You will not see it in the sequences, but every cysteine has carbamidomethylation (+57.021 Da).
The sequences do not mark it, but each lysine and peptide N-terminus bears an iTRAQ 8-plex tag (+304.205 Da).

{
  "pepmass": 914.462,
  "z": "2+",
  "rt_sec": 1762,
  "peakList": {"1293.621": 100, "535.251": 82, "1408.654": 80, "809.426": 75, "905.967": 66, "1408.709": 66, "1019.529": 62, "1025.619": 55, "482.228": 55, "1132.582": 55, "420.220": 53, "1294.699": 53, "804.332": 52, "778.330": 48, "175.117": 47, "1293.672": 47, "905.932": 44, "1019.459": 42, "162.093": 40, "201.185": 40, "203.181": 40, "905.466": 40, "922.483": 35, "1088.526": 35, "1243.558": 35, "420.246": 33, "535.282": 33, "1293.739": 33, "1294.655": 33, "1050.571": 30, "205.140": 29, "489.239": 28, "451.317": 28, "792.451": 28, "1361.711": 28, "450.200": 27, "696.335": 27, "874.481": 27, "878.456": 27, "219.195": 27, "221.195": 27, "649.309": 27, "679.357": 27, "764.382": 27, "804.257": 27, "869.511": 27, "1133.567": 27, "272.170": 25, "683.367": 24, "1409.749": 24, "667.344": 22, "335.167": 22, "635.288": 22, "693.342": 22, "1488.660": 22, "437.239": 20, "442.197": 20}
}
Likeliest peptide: DDNEQLITQYER (very high, 99%)
Molecular formula: C70[13C]7H122N21[15N]O29
Monoisotopic mass: 1826.8953 Da
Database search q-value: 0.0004
Order taken from the database: T8-Q9, Y10-E11
Annotation:
175.117: y1
420.246: b1
450.200: y3-17
649.309: b3
696.335: y5
809.426: y6
905.466: parent-18(2+)
905.932: parent-17(2+)
905.967: parent-18(2+) M+1
922.483: y7
1050.571: y8
1132.582: b7
1293.621: y10
1361.711: b9
1408.654: y11

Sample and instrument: Species sampled: Felis catus. Recorded for this sample: time: 7 days post-infection. Proteins were digested with trypsin. Data acquired on TripleTOF 5600.